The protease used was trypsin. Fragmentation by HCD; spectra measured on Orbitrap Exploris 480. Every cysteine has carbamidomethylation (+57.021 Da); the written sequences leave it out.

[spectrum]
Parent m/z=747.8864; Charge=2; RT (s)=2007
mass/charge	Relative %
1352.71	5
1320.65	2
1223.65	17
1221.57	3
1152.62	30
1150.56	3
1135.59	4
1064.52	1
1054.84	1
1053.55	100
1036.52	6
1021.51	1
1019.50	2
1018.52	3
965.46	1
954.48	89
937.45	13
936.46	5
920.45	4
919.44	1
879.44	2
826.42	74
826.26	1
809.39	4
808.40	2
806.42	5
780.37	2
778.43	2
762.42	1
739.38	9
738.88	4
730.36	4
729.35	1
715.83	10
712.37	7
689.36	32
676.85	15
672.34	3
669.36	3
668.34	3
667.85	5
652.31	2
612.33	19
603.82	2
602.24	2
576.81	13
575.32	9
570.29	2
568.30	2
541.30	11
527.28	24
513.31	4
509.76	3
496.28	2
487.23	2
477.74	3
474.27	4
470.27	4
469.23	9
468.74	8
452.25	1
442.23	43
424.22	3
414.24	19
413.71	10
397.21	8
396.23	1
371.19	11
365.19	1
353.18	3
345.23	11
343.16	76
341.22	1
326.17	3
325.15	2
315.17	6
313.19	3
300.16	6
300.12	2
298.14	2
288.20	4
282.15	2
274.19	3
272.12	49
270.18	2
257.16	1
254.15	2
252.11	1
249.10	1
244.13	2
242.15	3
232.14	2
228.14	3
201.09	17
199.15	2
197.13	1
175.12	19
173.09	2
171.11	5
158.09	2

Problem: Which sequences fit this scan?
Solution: AAEAVVQHNTEAVR (prob. 99%)

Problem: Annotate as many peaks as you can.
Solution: {"y1-NH3": 158.09, "AV internal": 171.11, "AE-CO internal": 173.09, "y1": 175.12, "AE internal": 201.09, "VQ internal": 228.14, "a3": 244.13, "HN internal": 252.11, "y2-NH3": 257.16, "b3": 272.12, "y2": 274.19, "EAV-H2O internal": 282.15, "EAV internal": 300.16, "a4": 315.17, "b4-H2O": 325.15, "b4": 343.16, "y3": 345.23, "VQH internal": 365.19, "AEAV internal": 371.19, "y7 2+": 413.71, "a5": 414.24, "b5-H2O": 424.22, "b5": 442.23, "y8-H2O 2+": 468.74, "y8-NH3 2+": 469.23, "y4": 474.27, "y8 2+": 477.74, "y9 2+": 527.28, "b6": 541.30, "y10-NH3 2+": 568.30, "y5": 575.32, "y10 2+": 576.81, "y11-NH3 2+": 603.82, "y11 2+": 612.33, "b13-NH3 2+": 652.31, "y12-H2O 2+": 667.85, "y12-NH3 2+": 668.34, "b7": 669.36, "y6-NH3": 672.34, "y12 2+": 676.85, "y6": 689.36, "y13 2+": 712.37, "p-H2O 2+": 738.88, "p-NH3 2+": 739.38, "a8": 778.43, "b8": 806.42, "y7-H2O": 808.40, "y7-NH3": 809.39, "y7": 826.42, "y8-H2O": 936.46, "y8-NH3": 937.45, "y8": 954.48, "b10": 1021.51, "y9-NH3": 1036.52, "y9": 1053.55, "y10-NH3": 1135.59, "b11": 1150.56, "y10": 1152.62, "y11": 1223.65, "b13": 1320.65, "y12": 1352.71}